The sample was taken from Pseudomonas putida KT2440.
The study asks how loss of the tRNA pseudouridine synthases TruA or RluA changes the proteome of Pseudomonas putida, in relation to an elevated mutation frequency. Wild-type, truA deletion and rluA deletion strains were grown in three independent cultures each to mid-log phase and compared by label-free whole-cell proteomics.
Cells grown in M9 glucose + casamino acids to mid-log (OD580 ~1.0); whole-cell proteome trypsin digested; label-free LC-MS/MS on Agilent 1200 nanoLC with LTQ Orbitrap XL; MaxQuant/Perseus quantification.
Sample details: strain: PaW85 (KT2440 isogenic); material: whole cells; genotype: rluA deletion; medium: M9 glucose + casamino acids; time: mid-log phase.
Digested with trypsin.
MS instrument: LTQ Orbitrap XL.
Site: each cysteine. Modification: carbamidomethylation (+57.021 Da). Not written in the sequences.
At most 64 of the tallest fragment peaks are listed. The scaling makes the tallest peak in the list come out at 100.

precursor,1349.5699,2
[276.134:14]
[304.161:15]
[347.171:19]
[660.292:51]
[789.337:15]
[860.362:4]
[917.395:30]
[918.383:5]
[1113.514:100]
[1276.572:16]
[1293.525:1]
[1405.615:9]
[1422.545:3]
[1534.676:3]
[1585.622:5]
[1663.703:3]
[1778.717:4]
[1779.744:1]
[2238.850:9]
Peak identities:
ion	m/z
y(2) +ER	304.16
y(6)	660.29
y(7) +E	789.34
y(8) +A	860.36
y(9) +G	917.40
y(11) +PV	1113.51
y(12) +Y	1276.57
y(13) +E	1405.62
y(14) +E	1534.68
y(15) +E	1663.70
y(16) +D	1778.72
y(20)	2238.85
b(2) +FQ	276.13
b(3) +A	347.17
b(11)	1293.53
b(12) +E	1422.55
b(13) +Y	1585.62
Candidate: FQALSDEEDEEEYPVGAEPSGDER
How sure: confident
Elemental formula: C113H164N28O49 | Theoretical neutral mass: 2697.1202 Da | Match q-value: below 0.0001 | Source protein: Uncharacterized protein (PP_5576, A0A140FWC7) | Species: Pseudomonas putida | Neutral mass: 2697.125 Da | Residues whose order the peaks leave open: F1-Q2, S5-E8, P14-V15, P19-D22, E23-R24